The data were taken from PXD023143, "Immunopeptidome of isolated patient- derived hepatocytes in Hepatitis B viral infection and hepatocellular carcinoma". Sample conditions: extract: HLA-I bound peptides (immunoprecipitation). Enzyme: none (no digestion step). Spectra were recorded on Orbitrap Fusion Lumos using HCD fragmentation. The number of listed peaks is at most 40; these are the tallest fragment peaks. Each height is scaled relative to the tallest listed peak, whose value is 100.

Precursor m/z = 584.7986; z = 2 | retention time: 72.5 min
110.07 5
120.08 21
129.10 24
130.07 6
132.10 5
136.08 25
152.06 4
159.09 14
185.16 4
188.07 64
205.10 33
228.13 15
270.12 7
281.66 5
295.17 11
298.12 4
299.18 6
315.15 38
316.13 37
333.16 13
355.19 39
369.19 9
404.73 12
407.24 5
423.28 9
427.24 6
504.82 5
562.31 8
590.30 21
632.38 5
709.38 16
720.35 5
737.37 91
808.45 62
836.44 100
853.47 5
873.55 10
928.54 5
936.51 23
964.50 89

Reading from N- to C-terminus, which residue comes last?
W, that is, tryptophan.

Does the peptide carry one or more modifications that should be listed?
Negative.

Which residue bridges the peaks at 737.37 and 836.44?
The distance between the peaks is 99.07, which fits the residue mass of valine (V), 99.07.

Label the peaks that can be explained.
mz,ion
205.10,y1
333.16,y2
299.18,b3
427.24,b4
590.30,b5
737.37,b6
369.19,b6++
836.44,b7
964.50,b8
315.15,y2-H2O
316.13,y2-NH3
720.35,b6-NH3
562.31,a5
709.38,a6
808.45,a7
936.51,a8
228.13,int. VQ
120.08,F immonium
136.08,Y immonium
159.09,W immonium

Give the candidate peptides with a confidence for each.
{"AARQYFVQW": "firm, 99%"}

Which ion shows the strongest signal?
That's b7 at m/z 836.44, in other words the first 7 residues (AARQYFV), charge 1+.

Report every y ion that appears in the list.
y1 and y2.

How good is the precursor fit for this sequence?
That is an error of +0.1 ppm, since the calculated m/z is 584.7985.